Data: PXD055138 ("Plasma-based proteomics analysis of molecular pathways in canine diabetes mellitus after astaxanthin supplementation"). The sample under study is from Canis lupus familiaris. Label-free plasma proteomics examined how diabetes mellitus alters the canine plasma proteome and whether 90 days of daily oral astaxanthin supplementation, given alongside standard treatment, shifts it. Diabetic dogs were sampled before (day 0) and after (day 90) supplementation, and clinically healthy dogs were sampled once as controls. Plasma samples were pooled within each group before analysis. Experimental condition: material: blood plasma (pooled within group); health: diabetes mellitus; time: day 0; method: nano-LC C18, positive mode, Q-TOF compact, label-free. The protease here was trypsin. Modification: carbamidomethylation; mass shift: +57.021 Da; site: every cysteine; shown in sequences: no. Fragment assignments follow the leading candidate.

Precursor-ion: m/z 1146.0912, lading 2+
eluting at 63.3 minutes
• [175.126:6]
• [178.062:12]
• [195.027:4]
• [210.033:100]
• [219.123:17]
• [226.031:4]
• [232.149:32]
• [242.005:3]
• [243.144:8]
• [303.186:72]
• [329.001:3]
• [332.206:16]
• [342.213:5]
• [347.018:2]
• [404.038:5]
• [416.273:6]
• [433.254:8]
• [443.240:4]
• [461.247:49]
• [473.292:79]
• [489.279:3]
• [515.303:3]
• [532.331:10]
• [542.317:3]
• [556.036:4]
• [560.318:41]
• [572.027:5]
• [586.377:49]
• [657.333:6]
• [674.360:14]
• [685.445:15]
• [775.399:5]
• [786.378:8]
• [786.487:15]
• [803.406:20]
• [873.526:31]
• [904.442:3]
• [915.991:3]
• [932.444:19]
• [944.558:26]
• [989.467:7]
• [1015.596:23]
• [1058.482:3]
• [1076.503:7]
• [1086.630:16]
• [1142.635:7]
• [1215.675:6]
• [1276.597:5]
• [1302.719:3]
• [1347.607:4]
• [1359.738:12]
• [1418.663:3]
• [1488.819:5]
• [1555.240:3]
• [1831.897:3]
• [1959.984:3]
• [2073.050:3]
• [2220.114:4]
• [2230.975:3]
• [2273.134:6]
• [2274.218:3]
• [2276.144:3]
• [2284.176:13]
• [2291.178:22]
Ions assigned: 175.13 = y1, 232.15 = y2, 303.19 = y3, 416.27 = y4, 473.29 = y5, 586.38 = y6, 685.45 = y7, 786.49 = y8, 873.53 = y9, 944.56 = y10, 1015.60 = y11, 1086.63 = y12, 1215.68 = y13, 1302.72 = y14, 1359.74 = y15, 1488.82 = y16, 915.99 = y19++, 1959.98 = y20, 2073.05 = y21, 2220.11 = y22, 219.12 = b2, 332.21 = b3, 461.25 = b4, 560.32 = b5, 674.36 = b6, 803.41 = b7, 932.44 = b8, 989.47 = b9, 1076.50 = b10, 1276.60 = b12, 1347.61 = b13, 1418.66 = b14, 443.24 = b4-H2O, 542.32 = b5-H2O, 657.33 = b6-NH3, 786.38 = b7-NH3, 1058.48 = b10-H2O, 433.25 = a4, 775.40 = a7, 904.44 = a8, 2291.18 = parent, 489.28 = int FLEV
Rank 1: AFLEVNEEGSEAAASTVIGIAGR - firm
PTMs: none
Mass error: +10.4 ppm
Cleavages seen: 22 of 22
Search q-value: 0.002
Precursor neutral mass: 2290.168 Da
Stretches of unproven order: none